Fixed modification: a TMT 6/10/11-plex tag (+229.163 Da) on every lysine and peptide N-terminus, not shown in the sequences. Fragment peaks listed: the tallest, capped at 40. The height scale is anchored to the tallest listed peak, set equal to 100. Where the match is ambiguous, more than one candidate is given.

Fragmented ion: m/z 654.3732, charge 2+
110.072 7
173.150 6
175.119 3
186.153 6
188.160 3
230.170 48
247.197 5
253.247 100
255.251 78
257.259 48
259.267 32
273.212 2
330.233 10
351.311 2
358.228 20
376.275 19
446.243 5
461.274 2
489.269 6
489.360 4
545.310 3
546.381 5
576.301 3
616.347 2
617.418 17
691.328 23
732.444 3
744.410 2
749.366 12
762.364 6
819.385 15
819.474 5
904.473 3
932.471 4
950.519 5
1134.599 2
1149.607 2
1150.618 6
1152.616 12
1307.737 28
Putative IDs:
1. QMSDAGIK, probability 99%
Modified residues: only the fixed ones
Precursor error: -0.2 ppm
Bond coverage: 7 of 7
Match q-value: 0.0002
Protein match: 5-methyltetrahydropteroyltriglutamate--homocysteine S-methyltransferase (KIW84_032937, A0A068LJH6)
Taxon: Pisum sativum
Observed mass: 1306.732 Da
Interpreted peaks: intact tag (230.17), a1 (330.23), b1 (358.23), y1 (376.28), a2 (461.27), b2 (489.27), y2 (489.36), y3 (546.38), b3 (576.30), y4 (617.42), b4 (691.33), y5 (732.44), b5 (762.36), b6 (819.39), y6 (819.47), a7 (904.47), b7 (932.47), y7 (950.52), p (1307.74)

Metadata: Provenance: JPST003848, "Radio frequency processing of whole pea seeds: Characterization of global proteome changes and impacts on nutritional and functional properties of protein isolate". Organism: Lathyrus oleraceus subsp. oleraceus. Sample details: material: seed protein isolate. The enzyme used for digestion was trypsin. The instrument was Q Exactive.